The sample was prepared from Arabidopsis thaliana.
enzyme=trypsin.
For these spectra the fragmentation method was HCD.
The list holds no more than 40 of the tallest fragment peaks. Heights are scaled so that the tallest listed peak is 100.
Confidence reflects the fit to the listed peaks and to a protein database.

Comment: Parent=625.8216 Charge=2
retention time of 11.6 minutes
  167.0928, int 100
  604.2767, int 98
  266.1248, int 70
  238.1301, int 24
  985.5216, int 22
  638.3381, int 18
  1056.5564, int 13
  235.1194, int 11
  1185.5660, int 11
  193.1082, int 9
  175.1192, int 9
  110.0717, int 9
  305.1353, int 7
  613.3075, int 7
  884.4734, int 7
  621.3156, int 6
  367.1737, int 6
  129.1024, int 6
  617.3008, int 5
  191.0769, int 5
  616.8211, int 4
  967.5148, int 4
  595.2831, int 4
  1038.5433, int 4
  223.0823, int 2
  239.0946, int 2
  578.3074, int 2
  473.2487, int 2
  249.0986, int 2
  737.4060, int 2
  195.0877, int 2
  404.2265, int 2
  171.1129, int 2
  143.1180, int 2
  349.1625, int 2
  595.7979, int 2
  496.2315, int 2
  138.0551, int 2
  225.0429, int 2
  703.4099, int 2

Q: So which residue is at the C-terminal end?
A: Arginine (R)

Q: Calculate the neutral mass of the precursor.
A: 1249.629 Da; that is (m/z − 1.00728) times 2.

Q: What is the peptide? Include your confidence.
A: H[+57.0215]ATFVPHTAGR
ID confidence: very likely, 85%
Could also be: [+57.0215]-HATFVPHTAGR (long shot, 5%)

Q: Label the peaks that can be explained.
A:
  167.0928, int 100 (a1)
  604.2767, int 98 (none)
  266.1248, int 70 (b2)
  238.1301, int 24 (a2)
  985.5216, int 22 (y9)
  638.3381, int 18 (y6)
  1056.5564, int 13 (y10)
  235.1194, int 11 (internal PH)
  1185.5660, int 11 (none)
  193.1082, int 9 (none)
  175.1192, int 9 (y1)
  110.0717, int 9 (Imm-H)
  305.1353, int 7 (none)
  613.3075, int 7 (b5)
  884.4734, int 7 (y8)
  621.3156, int 6 (y6-NH3)
  367.1737, int 6 (b3)
  129.1024, int 6 (none)
  617.3008, int 5 (none)
  191.0769, int 5 (none)
  616.8211, int 4 (p-H2O++)
  967.5148, int 4 (y9-H2O)
  595.2831, int 4 (none)
  1038.5433, int 4 (y10-H2O)
  223.0823, int 2 (none)
  239.0946, int 2 (none)
  578.3074, int 2 (none)
  473.2487, int 2 (none)
  249.0986, int 2 (none)
  737.4060, int 2 (y7)
  195.0877, int 2 (none)
  404.2265, int 2 (y4)
  171.1129, int 2 (none)
  143.1180, int 2 (none)
  349.1625, int 2 (b3-H2O)
  595.7979, int 2 (none)
  496.2315, int 2 (b4-H2O)
  138.0551, int 2 (none)
  225.0429, int 2 (none)
  703.4099, int 2 (none)

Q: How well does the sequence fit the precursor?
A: m/z calculated: 625.8231. Resulting error: -2.4 ppm.

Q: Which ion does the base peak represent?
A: That peak, m/z 167.0928, is a1: the first residue (H), charge 1+, minus CO.

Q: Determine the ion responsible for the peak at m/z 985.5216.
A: What appears at m/z 985.5216 is y9, namely the last 9 residues (TFVPHTAGR), charge 1+.